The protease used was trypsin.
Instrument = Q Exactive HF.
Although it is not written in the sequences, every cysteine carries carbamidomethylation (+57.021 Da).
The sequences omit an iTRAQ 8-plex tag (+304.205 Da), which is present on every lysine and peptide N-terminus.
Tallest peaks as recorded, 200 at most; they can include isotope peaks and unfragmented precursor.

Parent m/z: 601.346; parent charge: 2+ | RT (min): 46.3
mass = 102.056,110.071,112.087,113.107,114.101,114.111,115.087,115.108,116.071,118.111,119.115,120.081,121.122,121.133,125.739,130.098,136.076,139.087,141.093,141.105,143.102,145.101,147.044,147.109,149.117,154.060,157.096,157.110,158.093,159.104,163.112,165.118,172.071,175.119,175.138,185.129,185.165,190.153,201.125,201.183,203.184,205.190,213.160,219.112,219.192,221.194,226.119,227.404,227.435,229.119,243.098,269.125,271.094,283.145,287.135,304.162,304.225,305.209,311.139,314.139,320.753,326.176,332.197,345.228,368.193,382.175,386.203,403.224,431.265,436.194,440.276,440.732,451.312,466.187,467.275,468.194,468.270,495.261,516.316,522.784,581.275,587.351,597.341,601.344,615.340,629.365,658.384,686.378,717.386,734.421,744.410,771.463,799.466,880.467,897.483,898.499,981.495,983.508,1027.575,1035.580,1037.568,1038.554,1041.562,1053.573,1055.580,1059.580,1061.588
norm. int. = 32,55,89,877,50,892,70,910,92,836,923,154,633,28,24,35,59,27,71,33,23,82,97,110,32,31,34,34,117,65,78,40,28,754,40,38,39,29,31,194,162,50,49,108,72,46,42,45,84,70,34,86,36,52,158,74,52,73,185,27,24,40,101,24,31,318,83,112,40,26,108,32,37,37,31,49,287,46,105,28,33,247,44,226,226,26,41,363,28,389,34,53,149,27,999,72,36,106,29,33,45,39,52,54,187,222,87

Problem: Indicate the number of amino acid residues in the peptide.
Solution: Residues: 7.

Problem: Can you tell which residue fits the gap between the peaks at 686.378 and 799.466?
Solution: The gap comes to 113.088. The residue that fits is leucine or isoleucine (L/I), residue mass 113.084.

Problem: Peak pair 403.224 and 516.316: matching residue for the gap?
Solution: Between the peaks lies a gap of 113.092, matching leucine or isoleucine (L/I), for which the residue mass is 113.084.

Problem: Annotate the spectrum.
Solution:
  119.12 tag reporter
  115.11 tag reporter
  114.11 tag reporter
  113.11 tag reporter
  118.11 tag reporter
  175.12 y1
  121.12 tag reporter
  734.42 y6
  686.38 b3
  468.27 b1
  587.35 y5
  601.34 prec²⁺
  615.34 b2
  287.14 y2-NH3
  799.47 b4
  158.09 y1-NH3
  403.22 y3
  440.28 a1
  516.32 y4
  332.20 internal FAL
  112.09 R-NH3 immonium
  386.20 y3-NH3
  304.16 y2
  136.08 Y immonium
  597.34 b2-H2O
  658.38 a3
  431.27 internal FALV
  157.11 y1-H2O
  102.06 E immonium
  1027.58 b6
  717.39 y6-NH3

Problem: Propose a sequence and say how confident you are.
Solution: YFALVER (confidence 95%)

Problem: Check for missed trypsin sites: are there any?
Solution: None.

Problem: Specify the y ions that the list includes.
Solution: y1, y2, y3, y4, y5 and y6.

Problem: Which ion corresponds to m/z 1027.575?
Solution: m/z 1027.575 is b6: the first 6 residues (YFALVE), charge 1+.

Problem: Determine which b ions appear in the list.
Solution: b1, b2, b3, b4 and b6.